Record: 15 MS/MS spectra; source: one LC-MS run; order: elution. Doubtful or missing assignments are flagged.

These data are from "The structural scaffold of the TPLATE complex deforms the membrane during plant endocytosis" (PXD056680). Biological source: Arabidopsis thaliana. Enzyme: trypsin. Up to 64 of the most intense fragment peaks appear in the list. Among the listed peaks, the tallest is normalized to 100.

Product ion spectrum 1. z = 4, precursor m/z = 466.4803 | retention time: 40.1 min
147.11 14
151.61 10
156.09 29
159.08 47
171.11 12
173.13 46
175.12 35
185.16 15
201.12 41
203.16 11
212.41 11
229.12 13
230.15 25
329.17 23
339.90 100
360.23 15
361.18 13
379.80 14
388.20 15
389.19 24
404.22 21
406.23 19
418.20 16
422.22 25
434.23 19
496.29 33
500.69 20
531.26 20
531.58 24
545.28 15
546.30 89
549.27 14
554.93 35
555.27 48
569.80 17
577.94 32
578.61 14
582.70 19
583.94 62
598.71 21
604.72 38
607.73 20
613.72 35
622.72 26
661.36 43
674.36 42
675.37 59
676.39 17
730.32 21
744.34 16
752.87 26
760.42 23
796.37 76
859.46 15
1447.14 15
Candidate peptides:
* LSASDGH[+57.0215]YISTQGEGRK (prob. 65%)
* LSASD[+57.0215]GHYISTQGEGRK (prob. 10%)
Explained peaks, assuming the first: y1 +K 147.11, y3 +GR 360.23, y5 +GE 546.30, y6 +Q 674.36, y7^2+ +T 388.20, y10^2+ +YIS 569.80, y14^2+ 796.37, y14^3+ 531.26, y15^3+ +A 554.93, y16^3+ +S 583.94, b2 +LS 201.12, y6-NH3^2+ 329.17, y13-NH3^2+ 744.34, a2 173.13, y14^3+ 13C 531.58, y15^3+ 13C 555.27

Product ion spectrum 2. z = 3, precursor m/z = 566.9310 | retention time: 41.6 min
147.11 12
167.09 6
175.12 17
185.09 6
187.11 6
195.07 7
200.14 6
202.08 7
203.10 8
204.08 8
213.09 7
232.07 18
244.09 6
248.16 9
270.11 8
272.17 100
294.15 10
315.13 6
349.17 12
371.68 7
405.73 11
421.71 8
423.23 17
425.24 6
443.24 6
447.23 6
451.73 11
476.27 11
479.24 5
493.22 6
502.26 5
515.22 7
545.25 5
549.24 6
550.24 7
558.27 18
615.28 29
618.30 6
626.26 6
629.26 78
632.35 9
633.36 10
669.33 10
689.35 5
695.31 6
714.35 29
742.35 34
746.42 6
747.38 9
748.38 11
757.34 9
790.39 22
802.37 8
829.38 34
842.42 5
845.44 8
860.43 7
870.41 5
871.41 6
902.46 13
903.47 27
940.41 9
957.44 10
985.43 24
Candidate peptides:
* [+57.0215]-DRDANIQDVNNDPR (prob. 30%)
* D[+57.0215]RDANIQDVNNDPR (prob. 20%)
* DRD[+57.0215]ANIQDVNNDPR (prob. 15%)
Explained peaks, assuming the first: y1 +R 175.12, y2 +P 272.17, y5 +NND 615.28, y6 +V 714.35, y7 +D 829.38, y8 +Q 957.44, b4 515.22, b5 +N 629.26, b5^2+ 315.13, b6 +I 742.35, b6^2+ 371.68, b7 +Q 870.41, b8 +D 985.43, b8^2+ 493.22, y6-NH3^2+ 349.17, y8-NH3 940.41, DP-CO internal 185.09, DP internal 213.09, QD internal 244.09, b7 13C 871.41

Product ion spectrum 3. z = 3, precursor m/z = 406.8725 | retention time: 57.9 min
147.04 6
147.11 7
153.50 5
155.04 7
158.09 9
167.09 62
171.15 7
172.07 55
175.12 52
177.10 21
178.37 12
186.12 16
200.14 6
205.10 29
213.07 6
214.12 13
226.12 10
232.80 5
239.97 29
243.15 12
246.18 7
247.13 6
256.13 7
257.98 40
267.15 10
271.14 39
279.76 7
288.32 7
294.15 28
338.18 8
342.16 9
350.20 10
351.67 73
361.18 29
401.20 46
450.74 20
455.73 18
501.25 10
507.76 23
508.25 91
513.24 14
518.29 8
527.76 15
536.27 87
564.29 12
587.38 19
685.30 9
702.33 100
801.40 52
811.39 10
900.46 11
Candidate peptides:
* FGNVVH[+57.0215]FGER (prob. 75%)
Explained peaks: y1 +R 175.12, y3 +GE 361.18, y4 +F 508.25, y5 +H[+57.0215] 702.33, y5^2+ 351.67, y6 +V 801.40, y6^2+ 401.20, y7^2+ +V 450.74, y8^2+ +N 507.76, y9^2+ +G 536.27, b2 +FG 205.10, y1-NH3 158.09, y5-NH3 685.30, y9-NH3^2+ 527.76, a2 177.10, GN internal 172.07, NV-CO internal 186.12, NV internal 214.12, GNV internal 271.14, H[+57.0215]F internal 342.16

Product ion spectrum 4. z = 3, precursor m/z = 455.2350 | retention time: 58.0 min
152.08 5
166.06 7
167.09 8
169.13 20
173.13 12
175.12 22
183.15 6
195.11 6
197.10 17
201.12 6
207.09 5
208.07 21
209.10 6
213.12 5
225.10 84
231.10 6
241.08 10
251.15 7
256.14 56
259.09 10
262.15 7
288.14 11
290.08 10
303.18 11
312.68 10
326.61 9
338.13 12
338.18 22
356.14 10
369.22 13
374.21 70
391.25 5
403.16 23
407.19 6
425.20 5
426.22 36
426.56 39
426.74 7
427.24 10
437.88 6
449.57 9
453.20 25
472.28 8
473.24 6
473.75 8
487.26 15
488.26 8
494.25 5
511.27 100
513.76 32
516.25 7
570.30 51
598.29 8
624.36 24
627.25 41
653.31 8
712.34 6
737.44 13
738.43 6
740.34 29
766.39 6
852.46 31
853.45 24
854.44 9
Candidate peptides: none found

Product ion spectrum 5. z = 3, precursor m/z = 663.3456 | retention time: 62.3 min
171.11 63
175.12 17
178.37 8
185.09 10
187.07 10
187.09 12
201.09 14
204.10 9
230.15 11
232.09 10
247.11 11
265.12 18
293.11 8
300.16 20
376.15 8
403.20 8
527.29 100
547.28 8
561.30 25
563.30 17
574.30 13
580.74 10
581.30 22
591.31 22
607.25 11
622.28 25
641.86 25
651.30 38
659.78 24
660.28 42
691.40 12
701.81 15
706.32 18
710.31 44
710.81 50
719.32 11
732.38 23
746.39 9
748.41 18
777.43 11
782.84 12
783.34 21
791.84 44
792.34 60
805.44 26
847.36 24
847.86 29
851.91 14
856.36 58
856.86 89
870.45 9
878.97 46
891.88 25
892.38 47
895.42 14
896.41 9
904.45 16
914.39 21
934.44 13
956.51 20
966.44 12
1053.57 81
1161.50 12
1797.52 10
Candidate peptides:
* [+57.0215]-SSFNNVTKPPGQIVEASR (prob. 65%)
Explained peaks: y1 +R 175.12, y5 561.30, y9 956.51, y10 +P 1053.57, y10^2+ 527.29, y12^2+ +TK 641.86, y13^2+ +V 691.40, y14^2+ +N 748.41, y15^2+ +N 805.44, y16^2+ +F 878.97, b2 +[+57.0215]-SS 232.09, b5 +FNN 607.25, b6 +V 706.32, y16-NH3^2+ 870.45, a2 204.10, VEA internal 300.16

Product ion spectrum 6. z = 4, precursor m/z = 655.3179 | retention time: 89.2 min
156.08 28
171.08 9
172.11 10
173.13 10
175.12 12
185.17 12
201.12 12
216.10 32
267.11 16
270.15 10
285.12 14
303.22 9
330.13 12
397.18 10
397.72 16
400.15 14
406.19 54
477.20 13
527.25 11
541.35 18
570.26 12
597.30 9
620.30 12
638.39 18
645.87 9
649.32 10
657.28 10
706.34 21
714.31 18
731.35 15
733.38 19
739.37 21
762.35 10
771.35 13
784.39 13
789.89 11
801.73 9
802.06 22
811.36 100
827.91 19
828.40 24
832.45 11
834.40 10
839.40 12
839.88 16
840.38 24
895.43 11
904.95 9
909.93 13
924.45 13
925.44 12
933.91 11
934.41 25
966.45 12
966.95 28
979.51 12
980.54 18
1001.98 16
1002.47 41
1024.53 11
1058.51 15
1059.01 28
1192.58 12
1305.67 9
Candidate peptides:
* TNSTVLANYIEDHHVLPGSGIDEH (prob. 99%)
Mods: none | Calculated mass: 2617.2409 Da | Precursor error: +0.6 ppm
Explained peaks: y1 +H 156.08, y2 +E 285.12, y3 +D 400.15, y5 +GI 570.26, y6 +S 657.28, y7 +G 714.31, y8 +P 811.36, y8^2+ 406.19, y9 +L 924.45, y12^2+ +HHV 649.32, y14^2+ +ED 771.35, y15^2+ +I 827.91, y17^2+ +NY 966.45, y18^2+ +A 1001.98, y19^2+ +L 1058.51, y22^3+ +STV 801.73, b2 +TN 216.10, y2-H2O 267.11, y8-H2O^2+ 397.18, y14-H2O^2+ 762.35, b8-NH3 784.39, b15-NH3^2+ 839.40, TV-CO internal 173.13, TV internal 201.12, PGSGID internal 527.25, y22^3+ 13C 802.06, y17^2+ 13C 966.95, y19^2+ 13C 1059.01

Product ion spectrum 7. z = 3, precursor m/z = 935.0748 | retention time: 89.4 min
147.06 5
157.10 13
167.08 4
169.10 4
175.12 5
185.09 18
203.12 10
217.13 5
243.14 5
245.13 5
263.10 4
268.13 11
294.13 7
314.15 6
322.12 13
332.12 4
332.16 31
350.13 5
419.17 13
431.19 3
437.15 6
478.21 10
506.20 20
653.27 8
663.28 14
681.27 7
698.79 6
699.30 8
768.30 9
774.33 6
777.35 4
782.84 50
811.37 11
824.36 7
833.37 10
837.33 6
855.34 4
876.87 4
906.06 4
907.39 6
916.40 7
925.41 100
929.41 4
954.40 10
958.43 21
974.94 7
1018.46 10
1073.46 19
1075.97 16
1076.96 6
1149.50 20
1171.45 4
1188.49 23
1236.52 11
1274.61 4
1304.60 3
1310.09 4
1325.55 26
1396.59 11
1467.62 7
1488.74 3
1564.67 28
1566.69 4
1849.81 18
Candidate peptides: unknown

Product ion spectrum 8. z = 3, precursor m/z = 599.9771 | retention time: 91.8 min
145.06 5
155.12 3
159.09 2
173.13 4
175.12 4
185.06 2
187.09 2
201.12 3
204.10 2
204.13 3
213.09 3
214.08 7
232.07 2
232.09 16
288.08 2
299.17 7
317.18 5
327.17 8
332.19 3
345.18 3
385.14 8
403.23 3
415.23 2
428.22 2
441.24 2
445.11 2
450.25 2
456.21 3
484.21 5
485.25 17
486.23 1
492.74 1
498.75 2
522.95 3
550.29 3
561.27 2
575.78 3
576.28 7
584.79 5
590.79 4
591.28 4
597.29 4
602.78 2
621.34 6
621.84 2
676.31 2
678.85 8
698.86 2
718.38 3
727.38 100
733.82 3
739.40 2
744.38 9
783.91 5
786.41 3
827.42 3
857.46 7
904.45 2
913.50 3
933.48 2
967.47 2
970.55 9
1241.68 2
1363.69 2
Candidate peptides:
* SGSLKLYYRE[+57.0215]YFSK (prob. 15%)
* SGSLKLYYREYFSK[+57.0215] (prob. 10%)
* SGSLK[+57.0215]LYYREYFSK (prob. 5%)
Explained peaks, assuming the first: y10^2+ 727.38, y11^2+ +L 783.91, y11^3+ 522.95, y12^2+ +S 827.42, b2 +SG 145.06, b3 +S 232.09, b4 +L 345.18, y10-H2O^2+ 718.38, b3-H2O 214.08, b4-H2O 327.17, a3 204.10, a4 317.18, SL-CO internal 173.13, SL internal 201.12

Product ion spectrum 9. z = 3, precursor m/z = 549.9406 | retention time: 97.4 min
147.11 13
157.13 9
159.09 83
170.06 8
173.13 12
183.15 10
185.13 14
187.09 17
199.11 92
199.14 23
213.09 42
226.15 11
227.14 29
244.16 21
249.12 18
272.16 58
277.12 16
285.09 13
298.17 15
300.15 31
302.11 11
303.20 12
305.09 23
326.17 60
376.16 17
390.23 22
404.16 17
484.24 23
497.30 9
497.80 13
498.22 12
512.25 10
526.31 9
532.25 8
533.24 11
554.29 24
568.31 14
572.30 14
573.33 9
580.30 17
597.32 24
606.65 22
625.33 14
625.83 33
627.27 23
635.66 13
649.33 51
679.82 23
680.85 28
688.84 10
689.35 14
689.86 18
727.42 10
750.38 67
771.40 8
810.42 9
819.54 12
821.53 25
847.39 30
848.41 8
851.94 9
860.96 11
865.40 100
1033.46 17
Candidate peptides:
* [+57.0215]-LTPDLWDTVC[+57.0215]SGVK (prob. 70%)
Explained peaks: y1 +K 147.11, y3 +GV 303.20, y4 +S 390.23, y6 +VC[+57.0215] 649.33, y7 +T 750.38, y8 +D 865.40, b2 +[+57.0215]-LT 272.16, b4 +PD 484.24, b5 +L 597.32, y5-H2O 532.25, y8-H2O 847.39, y9-H2O 1033.46, y12-H2O^2+ 679.82, a2 244.16, C[+57.0215]SG internal 305.09, PDL internal 326.17, VC[+57.0215]SG internal 404.16, PDLW internal 512.25, PDLWD internal 627.27, W immonium 159.09

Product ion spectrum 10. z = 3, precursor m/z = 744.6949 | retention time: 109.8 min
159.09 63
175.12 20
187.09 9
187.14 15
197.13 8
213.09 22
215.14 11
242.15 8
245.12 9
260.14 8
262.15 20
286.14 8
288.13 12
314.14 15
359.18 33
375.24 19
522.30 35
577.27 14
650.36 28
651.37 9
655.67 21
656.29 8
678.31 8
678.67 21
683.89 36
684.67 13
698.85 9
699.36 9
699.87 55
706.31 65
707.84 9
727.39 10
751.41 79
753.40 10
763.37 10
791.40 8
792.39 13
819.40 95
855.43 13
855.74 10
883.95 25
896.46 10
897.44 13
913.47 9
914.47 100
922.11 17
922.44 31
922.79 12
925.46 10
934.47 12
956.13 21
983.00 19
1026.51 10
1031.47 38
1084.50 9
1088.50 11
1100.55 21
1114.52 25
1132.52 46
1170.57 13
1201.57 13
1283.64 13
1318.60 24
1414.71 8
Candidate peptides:
* SRFE[+57.0215]ELPDTWYTQFISR (prob. 35%)
* [+57.0215]-SRFEELPDTWYTQFISR (prob. 25%)
Explained peaks, assuming the first: y1 +R 175.12, y2 +S 262.15, y3 +I 375.24, y4 +F 522.30, y5 +Q 650.36, y6 +T 751.41, y7 +Y 914.47, y8 +W 1100.55, b4 577.27, b5 +E 706.31, b6 +L 819.40, b8 +PD 1031.47, b9 +T 1132.52, b10 +W 1318.60, y2-NH3 245.12, y7-H2O 896.46, y7-NH3 897.44, b9-H2O 1114.52, a6 791.40, PD internal 213.09, TW-CO internal 260.14, TW internal 288.13, PDT internal 314.14, W immonium 159.09

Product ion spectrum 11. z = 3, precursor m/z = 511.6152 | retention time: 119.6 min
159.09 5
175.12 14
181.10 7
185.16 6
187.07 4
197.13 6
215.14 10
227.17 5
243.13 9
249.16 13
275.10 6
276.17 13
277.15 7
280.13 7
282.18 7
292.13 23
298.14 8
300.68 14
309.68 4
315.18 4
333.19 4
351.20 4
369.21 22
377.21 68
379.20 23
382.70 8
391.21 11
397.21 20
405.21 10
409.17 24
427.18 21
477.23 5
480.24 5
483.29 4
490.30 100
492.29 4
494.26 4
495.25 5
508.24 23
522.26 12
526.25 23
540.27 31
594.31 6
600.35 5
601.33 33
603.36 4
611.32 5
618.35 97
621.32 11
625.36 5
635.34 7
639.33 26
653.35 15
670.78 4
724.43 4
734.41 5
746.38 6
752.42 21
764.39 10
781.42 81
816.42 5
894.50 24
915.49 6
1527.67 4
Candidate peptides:
* VD[-18.0106]LSEILYQITTR (prob. 60%)
* VDLS[-18.0106]EILYQITTR (prob. 25%)
Explained peaks, assuming the first: y1 +R 175.12, y2 +T 276.17, y3 +T 377.21, y4 +I 490.30, y5 +Q 618.35, y5^2+ 309.68, y6 +Y 781.42, y6^2+ 391.21, y7 +L 894.50, b4 397.21, b5 +E 526.25, b6 +I 639.33, b7 +L 752.42, y5-H2O 600.35, y5-NH3 601.33, y5-H2O^2+ 300.68, y6-NH3 764.39, y6-NH3^2+ 382.70, b4-H2O 379.20, b5-H2O 508.24, b6-H2O 621.32, a3 282.18, a4 369.21, IT-H2O internal 197.13, IT internal 215.14, IL internal 227.17, EI internal 243.13, LY-CO internal 249.16, LY internal 277.15, D[-18.0106]LS-H2O internal 280.13, YQ internal 292.13, D[-18.0106]LS internal 298.14, LYQ internal 405.21, D[-18.0106]LSE internal 427.18

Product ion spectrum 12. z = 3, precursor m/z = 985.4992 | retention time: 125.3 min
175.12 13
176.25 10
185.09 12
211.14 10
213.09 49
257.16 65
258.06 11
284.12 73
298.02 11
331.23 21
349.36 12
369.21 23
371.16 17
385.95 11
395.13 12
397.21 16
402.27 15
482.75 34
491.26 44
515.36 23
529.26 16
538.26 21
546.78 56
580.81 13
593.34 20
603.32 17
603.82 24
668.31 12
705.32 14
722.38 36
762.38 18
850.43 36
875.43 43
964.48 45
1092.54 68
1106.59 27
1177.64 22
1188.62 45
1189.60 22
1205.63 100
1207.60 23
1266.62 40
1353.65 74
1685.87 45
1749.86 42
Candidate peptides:
* TGLAHLEQNQLPDALSC[+57.0215]FD[-18.0106]EAFLALAK (prob. 30%)
* TGLAHLEQNQLPDALSC[+57.0215]FDE[-18.0106]AFLALAK (prob. 10%)
Explained peaks, assuming the first: y3 +LAK 331.23, y4 +A 402.27, y5 +L 515.36, y10 1106.59, y11 +C[+57.0215] 1266.62, y12 +S 1353.65, y16 1749.86, y16^2+ 875.43, b6 593.34, b7 +E 722.38, b8 +Q 850.43, b9 +N 964.48, b9^2+ 482.75, b10 +Q 1092.54, b10^2+ 546.78, b11 +L 1205.63, b11^2+ 603.32, b10-NH3^2+ 538.26, a11 1177.64, PD-CO internal 185.09, PD internal 213.09, PDA internal 284.12, LPDA internal 397.21, b11^2+ 13C 603.82

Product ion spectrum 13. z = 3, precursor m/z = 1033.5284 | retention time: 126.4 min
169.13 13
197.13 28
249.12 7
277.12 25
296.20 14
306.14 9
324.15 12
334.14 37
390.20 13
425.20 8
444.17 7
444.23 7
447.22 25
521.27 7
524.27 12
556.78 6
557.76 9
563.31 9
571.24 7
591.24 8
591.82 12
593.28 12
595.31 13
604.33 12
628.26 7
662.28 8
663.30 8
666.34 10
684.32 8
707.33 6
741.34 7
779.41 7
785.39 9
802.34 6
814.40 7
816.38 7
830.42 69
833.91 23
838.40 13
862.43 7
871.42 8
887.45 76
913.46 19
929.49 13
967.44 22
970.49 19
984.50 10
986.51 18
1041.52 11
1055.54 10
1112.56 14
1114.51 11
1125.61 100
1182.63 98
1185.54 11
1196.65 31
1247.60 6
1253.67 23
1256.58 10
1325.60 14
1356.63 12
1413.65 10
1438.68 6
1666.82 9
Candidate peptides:
* [+57.0215]-FELPPETVAAGDEFAASLAPVVPESEQLK (prob. 15%)
* FE[+57.0215]LPPETVAAGDEFAASLAPVVPESEQLK (prob. 10%)
* FELPPE[+57.0215]TVAAGDEFAASLAPVVPESEQLK (prob. 5%)
Explained peaks, assuming the first: y5 604.33, y7 +PE 830.42, y8 +V 929.49, y10 +PV 1125.61, y10^2+ 563.31, y11 +A 1196.65, b2 +[+57.0215]-FE 334.14, b3 +L 447.22, b7 871.42, b8 +V 970.49, b9 +A 1041.52, b10 +A 1112.56, b13 +GDE 1413.65, a2 306.14, PVV internal 296.20, PPE internal 324.15, PPET internal 425.20, PPETV internal 524.27, PESEQ internal 571.24, PPETVA internal 595.31, PESEQL internal 684.32

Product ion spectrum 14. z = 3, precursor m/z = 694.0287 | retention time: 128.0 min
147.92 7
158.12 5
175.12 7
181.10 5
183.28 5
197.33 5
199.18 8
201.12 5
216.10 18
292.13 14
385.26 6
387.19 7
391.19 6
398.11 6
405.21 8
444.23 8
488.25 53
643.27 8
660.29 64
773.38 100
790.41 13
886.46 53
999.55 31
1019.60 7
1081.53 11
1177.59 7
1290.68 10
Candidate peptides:
* SQFNSILYQLLLD[+57.0215]PSER (prob. 75%)
Explained peaks: y1 +R 175.12, y3 +SE 391.19, y4 +P 488.25, y5 +D[+57.0215] 660.29, y6 +L 773.38, y6^2+ 387.19, y7 +L 886.46, y8 +L 999.55, y10 +YQ 1290.68, b2 +SQ 216.10, b7 790.41, b9 +YQ 1081.53, y5-NH3 643.27, b10-NH3 1177.59, SI internal 201.12, YQ internal 292.13, LYQ internal 405.21

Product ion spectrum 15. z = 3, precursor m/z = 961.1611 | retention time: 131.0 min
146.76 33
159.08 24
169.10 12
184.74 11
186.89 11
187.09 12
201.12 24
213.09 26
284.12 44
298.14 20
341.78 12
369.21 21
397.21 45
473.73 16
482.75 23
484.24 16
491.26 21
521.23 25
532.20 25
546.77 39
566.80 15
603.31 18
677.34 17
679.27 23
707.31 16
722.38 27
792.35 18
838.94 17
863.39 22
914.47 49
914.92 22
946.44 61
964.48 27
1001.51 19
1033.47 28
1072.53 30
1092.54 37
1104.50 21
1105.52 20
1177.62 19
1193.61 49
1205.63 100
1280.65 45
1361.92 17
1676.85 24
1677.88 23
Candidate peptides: no peptide assigned